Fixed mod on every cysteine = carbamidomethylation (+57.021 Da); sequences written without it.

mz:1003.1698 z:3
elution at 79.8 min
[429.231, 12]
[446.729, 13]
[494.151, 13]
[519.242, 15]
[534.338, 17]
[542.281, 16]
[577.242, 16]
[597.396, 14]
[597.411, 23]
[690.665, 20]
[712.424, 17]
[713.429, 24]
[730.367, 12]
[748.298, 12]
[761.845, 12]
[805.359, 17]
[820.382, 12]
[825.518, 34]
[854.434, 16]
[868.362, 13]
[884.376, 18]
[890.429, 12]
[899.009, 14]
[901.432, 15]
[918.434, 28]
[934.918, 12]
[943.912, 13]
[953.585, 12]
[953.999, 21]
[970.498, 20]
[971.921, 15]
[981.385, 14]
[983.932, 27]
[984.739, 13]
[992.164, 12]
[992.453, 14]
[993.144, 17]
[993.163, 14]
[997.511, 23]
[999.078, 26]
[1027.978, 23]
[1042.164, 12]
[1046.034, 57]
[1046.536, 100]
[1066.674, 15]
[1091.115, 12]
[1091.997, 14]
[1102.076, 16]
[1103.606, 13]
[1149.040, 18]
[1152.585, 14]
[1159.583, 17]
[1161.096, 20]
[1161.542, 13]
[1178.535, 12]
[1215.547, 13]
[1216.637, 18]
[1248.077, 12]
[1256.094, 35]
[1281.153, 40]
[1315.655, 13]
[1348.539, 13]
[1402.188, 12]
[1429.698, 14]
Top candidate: VSSSSELDLPSGDHCEAGLLQLDVPLLR (90%)
Modified residues: only the fixed ones | Intensity explained: 24% | Bonds covered: 9 of 27 | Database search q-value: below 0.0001 | Organism: Homo sapiens | Neutral mass: 3006.488 Da | Residues the ladder does not order: V1-E6, P10-L19, V24-R28
Identified fragments:
- b6, 577.242
- y5, 597.411
- y6, 712.424
- b8, 805.359
- y7, 825.518
- b9, 918.434
- y8, 953.585
- prec-NH3^3+, 997.511
- b20^2+, 1027.978
- y9, 1066.674
- b21^2+, 1091.997
- y20^2+, 1102.076
- y21^2+, 1159.583
- y24-NH3^2+, 1315.655
- y26-H2O^2+, 1402.188

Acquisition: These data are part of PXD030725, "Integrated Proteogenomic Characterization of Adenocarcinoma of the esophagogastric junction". The biological source of the sample is Homo sapiens. The sample: material: esophagogastric junction tissue. Digested with trypsin. The instrument used was autoflex.